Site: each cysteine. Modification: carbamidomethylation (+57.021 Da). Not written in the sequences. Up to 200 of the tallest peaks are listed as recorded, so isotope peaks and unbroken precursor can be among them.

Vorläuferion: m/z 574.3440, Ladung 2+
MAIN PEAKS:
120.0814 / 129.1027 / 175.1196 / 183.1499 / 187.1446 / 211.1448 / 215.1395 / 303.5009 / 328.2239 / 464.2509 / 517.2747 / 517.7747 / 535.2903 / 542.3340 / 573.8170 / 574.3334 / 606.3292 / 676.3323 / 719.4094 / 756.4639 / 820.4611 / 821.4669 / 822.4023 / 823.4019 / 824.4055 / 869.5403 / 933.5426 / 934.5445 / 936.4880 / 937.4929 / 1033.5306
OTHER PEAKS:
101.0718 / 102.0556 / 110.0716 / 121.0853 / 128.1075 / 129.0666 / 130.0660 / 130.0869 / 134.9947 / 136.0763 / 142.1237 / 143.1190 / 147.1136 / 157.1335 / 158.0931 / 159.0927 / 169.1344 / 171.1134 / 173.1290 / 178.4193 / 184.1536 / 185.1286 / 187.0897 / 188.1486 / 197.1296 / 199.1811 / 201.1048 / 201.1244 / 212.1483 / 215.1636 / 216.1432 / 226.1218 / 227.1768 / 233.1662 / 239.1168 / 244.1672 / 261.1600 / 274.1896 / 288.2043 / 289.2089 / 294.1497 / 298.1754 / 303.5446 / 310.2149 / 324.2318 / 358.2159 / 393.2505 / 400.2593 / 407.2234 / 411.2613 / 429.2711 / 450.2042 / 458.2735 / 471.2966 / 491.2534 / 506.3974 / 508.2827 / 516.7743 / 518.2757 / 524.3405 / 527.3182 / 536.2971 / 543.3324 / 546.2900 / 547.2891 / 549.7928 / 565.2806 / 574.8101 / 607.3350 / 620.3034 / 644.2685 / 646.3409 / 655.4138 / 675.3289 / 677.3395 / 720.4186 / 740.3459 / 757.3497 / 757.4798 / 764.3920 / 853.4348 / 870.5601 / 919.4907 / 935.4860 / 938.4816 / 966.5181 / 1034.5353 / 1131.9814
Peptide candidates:
1) TLITLAAGLM(ox)K - 0.99
Mods: oxidation on M10 | Error: +4.5 ppm | Explained intensity: 50% | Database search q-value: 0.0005 | Order not shown by the fragments: T1-L2, G8-L9
Ions assigned: 187.1446 is a2; 215.1395 is b2; 820.4611 is y8; 606.3292 is y6; 933.5426 is y9; 756.4639 is y8-64; 719.4094 is y7; 535.2903 is y5; 129.1027 is y1-18; 821.4669 is y8+i; 934.5445 is y9+i; 464.2509 is y4; 542.3340 is y6-64; 328.2239 is b3; 411.2613 is b4-18; 199.1811 is LI-28 internal; 294.1497 is y2; 147.1136 is y1; 429.2711 is b4; 216.1432 is b2+i; 720.4186 is y7+i; 188.1486 is a2+i; 101.0718 is AG-28 internal; 471.2966 is y5-64; 655.4138 is y7-64; 310.2149 is b3-18; 607.3350 is y6+i; 143.1190 is GL-28 internal; 185.1286 is LA internal; 171.1134 is GL internal; 197.1296 is b2-18; 543.3324 is y6-64+i; 227.1768 is LI internal; 458.2735 is y9-18^2; 536.2971 is y5+i; 130.0869 is y1-17; 400.2593 is y4-64; 129.0666 is AG internal; 524.3405 is b5-18; 157.1335 is LA-28 internal

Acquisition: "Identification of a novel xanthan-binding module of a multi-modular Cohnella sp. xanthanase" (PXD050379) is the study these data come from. Source species: Cohnella sp. The sample: strain: 56 VKM B-36720; genome: JAZDQE000000000; material: culture supernatant (secretome); extract: in-gel tryptic digest. Proteolysis was carried out with trypsin. Run on Q Exactive HF, fragmented with HCD.